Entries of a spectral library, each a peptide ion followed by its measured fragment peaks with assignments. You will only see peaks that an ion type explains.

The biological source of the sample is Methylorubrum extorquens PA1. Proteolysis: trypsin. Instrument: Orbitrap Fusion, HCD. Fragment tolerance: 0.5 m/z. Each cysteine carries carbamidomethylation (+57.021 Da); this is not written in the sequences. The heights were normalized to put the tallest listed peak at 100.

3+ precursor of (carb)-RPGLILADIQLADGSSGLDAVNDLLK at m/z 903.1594
200.1 / 100 "b1"
260.2 / 13 "y2"
496.8 / 21 "b9^2+"
580.4 / 15 "b5"
602.6 / 15 "y5"
617.7 / 30 "b11^2+"
693.6 / 20 "b6"
701.5 / 14 "y6"
764.7 / 18 "b7"
879.6 / 64 "b8"
880.6 / 20 "b8 isotope"
887.5 / 25 "y8"
1000.5 / 15 "y9"
1057.7 / 20 "y10"
1120.7 / 23 "b10"
1121.8 / 15 "b10 isotope"
Match confidence: 0.85